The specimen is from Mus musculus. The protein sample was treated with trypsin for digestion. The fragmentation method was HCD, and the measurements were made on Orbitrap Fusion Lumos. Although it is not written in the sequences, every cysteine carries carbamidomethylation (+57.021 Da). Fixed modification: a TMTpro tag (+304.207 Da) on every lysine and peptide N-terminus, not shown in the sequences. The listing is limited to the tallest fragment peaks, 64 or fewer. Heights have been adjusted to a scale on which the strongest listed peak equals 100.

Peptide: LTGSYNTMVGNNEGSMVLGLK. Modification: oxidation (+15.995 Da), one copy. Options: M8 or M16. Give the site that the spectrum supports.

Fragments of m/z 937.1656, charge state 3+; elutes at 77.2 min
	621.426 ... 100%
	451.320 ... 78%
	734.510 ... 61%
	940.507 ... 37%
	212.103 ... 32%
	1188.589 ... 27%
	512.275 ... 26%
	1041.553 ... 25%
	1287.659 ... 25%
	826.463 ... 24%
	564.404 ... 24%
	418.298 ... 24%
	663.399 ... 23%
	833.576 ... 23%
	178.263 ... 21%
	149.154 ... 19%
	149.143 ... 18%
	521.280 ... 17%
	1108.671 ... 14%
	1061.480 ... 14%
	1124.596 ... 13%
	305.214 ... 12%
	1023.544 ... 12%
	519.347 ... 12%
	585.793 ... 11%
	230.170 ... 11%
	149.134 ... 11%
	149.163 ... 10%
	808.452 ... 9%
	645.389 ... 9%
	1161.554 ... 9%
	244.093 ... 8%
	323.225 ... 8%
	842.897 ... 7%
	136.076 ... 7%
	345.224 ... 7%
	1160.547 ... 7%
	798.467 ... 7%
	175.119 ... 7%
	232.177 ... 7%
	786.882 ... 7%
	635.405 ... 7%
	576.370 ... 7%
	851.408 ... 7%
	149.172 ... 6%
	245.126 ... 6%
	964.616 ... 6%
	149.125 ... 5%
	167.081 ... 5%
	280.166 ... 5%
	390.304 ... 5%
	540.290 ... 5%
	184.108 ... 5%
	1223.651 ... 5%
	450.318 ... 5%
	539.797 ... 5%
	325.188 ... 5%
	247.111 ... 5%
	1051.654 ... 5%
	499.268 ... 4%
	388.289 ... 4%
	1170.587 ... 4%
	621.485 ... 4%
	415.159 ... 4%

The site is M8, that is, LTGSYNTM(+15.99)VGNNEGSMVLGLK. Localization to M8 is in line with y8 at 1108.671, b8 at 1188.589 and b9 at 1287.659; localization to M16 is not.

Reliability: confident
Annotated peaks:
immonium Y 136.076
int(NE) 244.093
int(M(+15.99)V) 247.111
intact tag 305.214
a1 390.304
int(GNNE) 415.159
b1 418.298
y1 451.320
b2 519.347
y2 564.404
b3 576.370
y3 621.426
a4 635.405
b4-H2O 645.389
b4 663.399
y4 734.510
a5 798.467
b5-H2O 808.452
b5 826.463
y5 833.576
b6 940.507
y6 964.616
b7-H2O 1023.544
b7 1041.553
y7 1051.654
y8 1108.671
b8-CH4SO 1124.596
b8-H2O 1170.587
b8 1188.589
b9 1287.659